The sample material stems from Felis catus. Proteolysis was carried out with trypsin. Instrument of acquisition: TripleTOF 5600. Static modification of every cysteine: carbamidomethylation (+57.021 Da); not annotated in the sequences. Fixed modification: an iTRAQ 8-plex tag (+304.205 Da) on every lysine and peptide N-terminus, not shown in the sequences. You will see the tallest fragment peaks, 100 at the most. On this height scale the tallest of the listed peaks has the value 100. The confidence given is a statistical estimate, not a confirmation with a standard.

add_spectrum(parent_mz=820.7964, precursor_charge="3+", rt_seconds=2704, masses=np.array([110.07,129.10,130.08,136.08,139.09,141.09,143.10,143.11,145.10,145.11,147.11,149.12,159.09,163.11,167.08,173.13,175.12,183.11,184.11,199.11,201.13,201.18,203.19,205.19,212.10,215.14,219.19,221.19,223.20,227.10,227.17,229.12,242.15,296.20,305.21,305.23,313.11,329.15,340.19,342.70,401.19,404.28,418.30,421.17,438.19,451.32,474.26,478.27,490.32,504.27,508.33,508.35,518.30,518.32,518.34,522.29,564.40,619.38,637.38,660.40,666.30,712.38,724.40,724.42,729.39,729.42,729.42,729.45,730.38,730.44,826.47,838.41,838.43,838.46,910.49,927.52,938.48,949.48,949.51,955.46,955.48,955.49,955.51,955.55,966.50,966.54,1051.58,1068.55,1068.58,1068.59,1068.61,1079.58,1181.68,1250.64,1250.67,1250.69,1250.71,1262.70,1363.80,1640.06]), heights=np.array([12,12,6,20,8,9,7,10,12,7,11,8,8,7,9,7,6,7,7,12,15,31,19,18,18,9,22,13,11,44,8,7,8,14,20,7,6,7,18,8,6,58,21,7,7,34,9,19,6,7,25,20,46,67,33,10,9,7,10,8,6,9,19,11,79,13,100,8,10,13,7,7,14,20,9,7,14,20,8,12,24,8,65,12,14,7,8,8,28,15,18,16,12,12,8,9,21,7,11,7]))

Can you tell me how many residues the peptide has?
Number of residues: 17.

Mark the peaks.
[(404.28, "b1"), (438.19, "internal PNPE"), (451.32, "y1"), (490.32, "a2"), (508.35, "y2"), (518.32, "b2"), (637.38, "y3"), (712.38, "b4-NH3"), (724.42, "y4"), (729.42, "b4"), (826.47, "b5"), (838.46, "y5"), (927.52, "a6"), (938.48, "b6-NH3"), (949.48, "y6-NH3"), (955.51, "b6"), (966.50, "y6"), (1051.58, "b7-NH3"), (1068.59, "b7"), (1079.58, "y7"), (1181.68, "b8"), (1250.71, "b9-H2O"), (1262.70, "y9-NH3"), (1363.80, "b10-H2O")]

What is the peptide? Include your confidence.
VNPNPELLSLLQNSEGK
Conf.: confident, 99%
Other candidates: none

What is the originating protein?
PDZ domain-containing protein (SYNPO2, A0ABI7XM53), residues 704 to 720.

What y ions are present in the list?
y1, y2, y3, y4, y5, y6 and y7.

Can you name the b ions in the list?
b1, b2, b4, b5, b6, b7 and b8.